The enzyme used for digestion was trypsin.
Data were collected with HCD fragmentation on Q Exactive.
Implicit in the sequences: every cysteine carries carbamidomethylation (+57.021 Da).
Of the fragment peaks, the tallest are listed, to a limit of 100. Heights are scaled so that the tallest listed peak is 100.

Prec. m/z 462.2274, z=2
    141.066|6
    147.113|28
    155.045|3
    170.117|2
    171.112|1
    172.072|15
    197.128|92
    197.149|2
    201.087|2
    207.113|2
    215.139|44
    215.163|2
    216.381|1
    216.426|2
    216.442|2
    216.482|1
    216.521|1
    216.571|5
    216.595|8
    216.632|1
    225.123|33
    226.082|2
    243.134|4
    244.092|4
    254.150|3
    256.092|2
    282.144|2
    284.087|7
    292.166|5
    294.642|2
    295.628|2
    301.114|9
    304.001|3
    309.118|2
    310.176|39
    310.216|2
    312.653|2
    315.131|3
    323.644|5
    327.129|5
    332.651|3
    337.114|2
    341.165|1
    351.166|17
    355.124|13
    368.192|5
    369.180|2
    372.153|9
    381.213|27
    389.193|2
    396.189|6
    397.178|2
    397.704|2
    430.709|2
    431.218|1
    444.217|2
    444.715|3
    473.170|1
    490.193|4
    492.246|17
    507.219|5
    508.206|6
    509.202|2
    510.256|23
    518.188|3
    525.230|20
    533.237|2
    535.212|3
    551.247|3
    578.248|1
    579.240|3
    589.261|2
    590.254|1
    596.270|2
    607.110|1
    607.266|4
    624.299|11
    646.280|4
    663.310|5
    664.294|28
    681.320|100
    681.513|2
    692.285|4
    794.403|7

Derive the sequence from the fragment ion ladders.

The precursor is at m/z 462.2274, its charge is 2+, and its neutral mass is 922.440 Da.

Here is the y series, read from the C-terminus and starting from water plus a proton (19.018):
y1 147.113: +128.095 = K
y2 310.176: +163.063 = Y
y3 381.213: +71.037 = A
y4 510.256: +129.043 = E
y5 624.299: +114.043 = N
y6 681.320: +57.021 = G
y7 794.403: +113.083 = L/I
Taking the last y ion from MH+ leaves 129.04 = E

The peptide ELGNEAYK is the match, with a theoretical mass of 922.440 Da. These steps cannot tell L from I.

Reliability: secure, 99%
Annotation: y6 681.320, a2 215.139, y2 310.176, b2-H2O 225.123, y1 147.113, y6-NH3 664.294, y3 381.213, y4 510.256, b5-H2O 525.230, y4-H2O 492.246, internal GN 172.072, y5 624.299, internal GNE 301.114, internal GNEA 372.153, y7 794.403, b4-H2O 396.189, y2-H2O 292.166, y6-H2O 663.310, y5-NH3 607.266, internal NE 244.092, b2 243.134, y6-NH3 2+ 332.651, internal NEA 315.131, y7-NH3 2+ 389.193, y7 2+ 397.704, b6-H2O 596.270, internal NE-H2O 226.082, internal EA 201.087, y5 2+ 312.653, b3-H2O 282.144, y6 2+ 341.165, internal LG 171.112